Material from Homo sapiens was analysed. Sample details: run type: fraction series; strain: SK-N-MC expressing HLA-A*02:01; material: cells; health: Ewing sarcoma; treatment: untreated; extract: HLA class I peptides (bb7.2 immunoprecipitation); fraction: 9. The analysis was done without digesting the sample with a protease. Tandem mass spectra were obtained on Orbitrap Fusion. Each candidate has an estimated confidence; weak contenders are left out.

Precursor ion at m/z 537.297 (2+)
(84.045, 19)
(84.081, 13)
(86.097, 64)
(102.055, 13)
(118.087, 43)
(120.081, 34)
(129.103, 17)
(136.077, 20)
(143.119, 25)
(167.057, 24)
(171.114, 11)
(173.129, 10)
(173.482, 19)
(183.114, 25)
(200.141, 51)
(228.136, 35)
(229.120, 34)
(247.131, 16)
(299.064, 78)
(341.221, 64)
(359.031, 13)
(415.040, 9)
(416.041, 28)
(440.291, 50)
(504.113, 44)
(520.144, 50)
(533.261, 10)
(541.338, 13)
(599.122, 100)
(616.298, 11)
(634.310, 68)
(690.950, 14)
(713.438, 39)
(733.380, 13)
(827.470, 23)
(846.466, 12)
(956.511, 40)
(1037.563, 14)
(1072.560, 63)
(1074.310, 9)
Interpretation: NLLVTTGQEV
Match probability: 0.99
Modifications: none
Chemical formula: C46H80N12O17
Monoisotopic mass: 1072.5764 Da
Intensity explained: 47%
Bond coverage: 6 of 9
Source protein: Exportin-2 (CSE1L, P55060)
Location: 299-308
Protein's organism: Homo sapiens
Observed mass: 1072.579 Da
Peak annotations: 118.087 [y1], 247.131 [y2], 533.261 [y5], 634.310 [y6], 733.380 [y7], 846.466 [y8], 228.136 [b2], 341.221 [b3], 440.291 [b4], 541.338 [b5], 827.470 [b8], 956.511 [b9], 229.120 [y2-H2O], 616.298 [y6-H2O], 200.141 [a2], 84.045 [immonium E-H2O], 86.097 [immonium L/I], 102.055 [immonium E]